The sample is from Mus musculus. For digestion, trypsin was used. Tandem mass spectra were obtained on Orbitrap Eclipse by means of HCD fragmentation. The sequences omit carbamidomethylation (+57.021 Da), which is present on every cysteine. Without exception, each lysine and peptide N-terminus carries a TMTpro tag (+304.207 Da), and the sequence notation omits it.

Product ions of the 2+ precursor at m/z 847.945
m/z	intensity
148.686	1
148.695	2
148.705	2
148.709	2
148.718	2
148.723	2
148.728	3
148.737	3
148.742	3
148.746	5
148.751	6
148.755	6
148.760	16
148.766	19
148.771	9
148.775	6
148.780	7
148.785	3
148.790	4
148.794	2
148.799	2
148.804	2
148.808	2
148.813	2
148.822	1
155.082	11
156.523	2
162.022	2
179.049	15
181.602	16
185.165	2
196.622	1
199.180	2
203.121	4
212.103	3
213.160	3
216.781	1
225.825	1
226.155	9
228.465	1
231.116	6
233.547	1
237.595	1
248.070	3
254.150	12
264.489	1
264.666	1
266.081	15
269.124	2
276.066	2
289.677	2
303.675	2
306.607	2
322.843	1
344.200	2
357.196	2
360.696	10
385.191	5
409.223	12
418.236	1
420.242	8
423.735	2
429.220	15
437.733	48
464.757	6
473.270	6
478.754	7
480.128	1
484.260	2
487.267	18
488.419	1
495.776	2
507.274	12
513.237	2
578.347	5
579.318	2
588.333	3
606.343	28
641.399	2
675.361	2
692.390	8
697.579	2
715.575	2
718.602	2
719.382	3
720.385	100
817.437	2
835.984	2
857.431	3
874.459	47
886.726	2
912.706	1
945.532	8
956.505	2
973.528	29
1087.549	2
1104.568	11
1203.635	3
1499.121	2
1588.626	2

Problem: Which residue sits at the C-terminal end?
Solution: C (cysteine).

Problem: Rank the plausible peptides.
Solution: DSVNPGVMVLLSC
P(correct): 99%

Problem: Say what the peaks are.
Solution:
179.049  y1
266.081  y2
420.242  b1
507.274  b2
606.343  b3
720.385  b4
817.437  b5
874.459  b6
973.528  b7
1104.568  b8
1203.635  b9
248.070  y2-18
588.333  b3-18
857.431  b6-17
956.505  b7-17
1087.549  b8-17
578.347  a3
692.390  a4
945.532  a7
155.082  PG internal
185.165  VL-28 internal
203.121  VM-28 internal
212.103  NP internal
213.160  VL internal
231.116  VM internal
254.150  PGV internal
269.124  NPG internal
344.200  MVL internal
385.191  PGVM internal
484.260  PGVMV internal

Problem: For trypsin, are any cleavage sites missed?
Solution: No missed cleavages.